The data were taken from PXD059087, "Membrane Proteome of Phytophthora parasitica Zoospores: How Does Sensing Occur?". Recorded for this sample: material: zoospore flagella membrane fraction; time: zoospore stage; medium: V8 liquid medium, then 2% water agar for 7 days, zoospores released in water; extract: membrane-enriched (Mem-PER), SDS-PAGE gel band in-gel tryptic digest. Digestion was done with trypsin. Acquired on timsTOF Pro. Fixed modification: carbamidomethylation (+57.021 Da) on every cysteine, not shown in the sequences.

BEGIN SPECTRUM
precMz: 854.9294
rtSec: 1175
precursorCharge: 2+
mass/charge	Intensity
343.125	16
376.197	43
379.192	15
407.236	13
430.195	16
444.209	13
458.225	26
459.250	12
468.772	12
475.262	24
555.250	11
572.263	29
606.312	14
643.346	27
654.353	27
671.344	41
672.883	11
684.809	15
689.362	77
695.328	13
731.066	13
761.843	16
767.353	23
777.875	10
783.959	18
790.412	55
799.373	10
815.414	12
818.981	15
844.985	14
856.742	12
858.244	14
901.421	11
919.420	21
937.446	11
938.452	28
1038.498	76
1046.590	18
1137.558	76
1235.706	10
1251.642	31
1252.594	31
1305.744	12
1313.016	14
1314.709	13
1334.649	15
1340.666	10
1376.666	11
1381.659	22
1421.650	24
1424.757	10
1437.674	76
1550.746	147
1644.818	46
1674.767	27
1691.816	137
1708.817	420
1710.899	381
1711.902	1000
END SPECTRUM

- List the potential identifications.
  SALGENVTM[Oxidation]TDVVSNR [0.90]

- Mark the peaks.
  1708.817 (p); 1550.746 (y14); 689.362 (y6); 1437.674 (y13); 1038.498 (y9); 1137.558 (y10); 790.412 (y7); 376.197 (y3); 671.344 (b7); 572.263 (b6); 643.346 (a7); 458.225 (b5); 475.262 (y4); 767.353 (y14-17(2+)); 919.420 (b9); 444.209 (int. ENVT); 937.446 (y8); 901.421 (b9-18); 555.250 (b6-17)

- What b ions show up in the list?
  b5, b6, b7 and b9.

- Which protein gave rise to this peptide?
  Uncharacterized protein (AM587_10013750, A0A0W8CSU8), residues 101 to 116 (not unique: other genes encoding it, 3).

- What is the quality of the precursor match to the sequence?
  Referenced to the computed m/z of 854.9122, the error is +20.2 ppm.

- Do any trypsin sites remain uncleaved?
  There are none.